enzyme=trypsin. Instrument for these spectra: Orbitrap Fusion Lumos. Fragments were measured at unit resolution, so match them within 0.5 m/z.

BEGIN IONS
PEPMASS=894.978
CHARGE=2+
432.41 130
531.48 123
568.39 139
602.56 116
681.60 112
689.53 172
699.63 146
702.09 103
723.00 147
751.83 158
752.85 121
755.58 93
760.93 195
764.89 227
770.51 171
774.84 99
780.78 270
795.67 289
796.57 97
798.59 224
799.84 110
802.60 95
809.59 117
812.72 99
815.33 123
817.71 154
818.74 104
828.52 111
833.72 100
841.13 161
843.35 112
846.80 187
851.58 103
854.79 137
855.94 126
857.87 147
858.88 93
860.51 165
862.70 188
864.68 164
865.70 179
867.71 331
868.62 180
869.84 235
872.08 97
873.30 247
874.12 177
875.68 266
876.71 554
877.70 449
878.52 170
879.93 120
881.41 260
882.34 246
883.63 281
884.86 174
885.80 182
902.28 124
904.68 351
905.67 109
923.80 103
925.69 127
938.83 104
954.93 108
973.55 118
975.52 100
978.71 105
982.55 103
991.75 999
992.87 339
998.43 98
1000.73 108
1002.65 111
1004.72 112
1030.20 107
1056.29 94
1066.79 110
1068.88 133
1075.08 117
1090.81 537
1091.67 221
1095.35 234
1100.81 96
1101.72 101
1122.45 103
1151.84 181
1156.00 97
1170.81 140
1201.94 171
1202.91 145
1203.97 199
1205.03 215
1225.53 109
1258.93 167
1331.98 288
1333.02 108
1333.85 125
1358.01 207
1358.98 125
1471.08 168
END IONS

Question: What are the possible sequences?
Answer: ESQIGALVSSQSAVISGR (0.99)

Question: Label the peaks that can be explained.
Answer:
ion	m/z
y4	432.41
y5	531.48
b6-H2O	568.39
y6	602.56
b7-H2O	681.60
y7	689.53
b7	699.63
b8	798.59
y8	817.71
y8 isotope	818.74
b9-H2O	867.71
y9	904.68
y9 isotope	905.67
y10	991.75
y10 isotope	992.87
y11	1090.81
y11 isotope	1091.67
b11	1100.81
b12-NH3	1170.81
y12	1203.97
b13	1258.93
y14	1331.98
y14 isotope	1333.02

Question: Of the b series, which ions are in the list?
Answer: b7, b8, b11 and b13.